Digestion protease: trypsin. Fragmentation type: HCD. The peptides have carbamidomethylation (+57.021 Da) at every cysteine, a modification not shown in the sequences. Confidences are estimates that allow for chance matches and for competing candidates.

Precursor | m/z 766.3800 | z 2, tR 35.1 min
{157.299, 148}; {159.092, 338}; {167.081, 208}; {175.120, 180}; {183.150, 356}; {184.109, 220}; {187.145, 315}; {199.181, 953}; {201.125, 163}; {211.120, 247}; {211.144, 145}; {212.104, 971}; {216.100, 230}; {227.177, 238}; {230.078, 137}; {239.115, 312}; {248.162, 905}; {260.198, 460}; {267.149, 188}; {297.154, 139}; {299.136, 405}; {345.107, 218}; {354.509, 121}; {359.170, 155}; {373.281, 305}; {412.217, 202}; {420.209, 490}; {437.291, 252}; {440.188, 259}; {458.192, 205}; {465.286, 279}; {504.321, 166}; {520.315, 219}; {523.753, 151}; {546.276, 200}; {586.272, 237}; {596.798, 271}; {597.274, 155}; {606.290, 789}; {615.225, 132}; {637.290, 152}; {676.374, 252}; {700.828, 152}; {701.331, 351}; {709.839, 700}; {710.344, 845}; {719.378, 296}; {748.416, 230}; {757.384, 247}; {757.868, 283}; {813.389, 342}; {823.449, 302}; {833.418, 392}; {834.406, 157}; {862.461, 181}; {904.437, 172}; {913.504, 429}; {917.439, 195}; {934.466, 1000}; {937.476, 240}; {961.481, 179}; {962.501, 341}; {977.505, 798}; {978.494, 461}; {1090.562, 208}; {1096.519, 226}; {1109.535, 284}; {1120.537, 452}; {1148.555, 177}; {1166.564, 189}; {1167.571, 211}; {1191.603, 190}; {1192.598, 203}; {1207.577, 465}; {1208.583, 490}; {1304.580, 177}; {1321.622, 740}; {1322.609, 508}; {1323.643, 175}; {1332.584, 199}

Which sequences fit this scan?
LPNSWTNLWGDTK
Assignment confidence: confident

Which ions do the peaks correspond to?
159.092: imm(W)
183.150: a2
211.144: b2
248.162: y2
299.136: int PNS
412.217: b4
420.209: y4
606.290: y5
700.828: y12-H2O++
701.331: y12-NH3++
709.839: y12++
710.344: y12++ isotope
719.378: y6
757.384: precursor-H2O++
757.868: precursor-NH3++
813.389: b7
833.418: y7
917.439: y8-NH3
934.466: y8
1120.537: y9
1207.577: y10
1208.583: y10 isotope
1304.580: y11-NH3
1321.622: y11

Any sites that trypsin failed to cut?
There are none.

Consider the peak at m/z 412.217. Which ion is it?
That's b4 at m/z 412.217, in other words the first 4 residues (LPNS), charge 1+.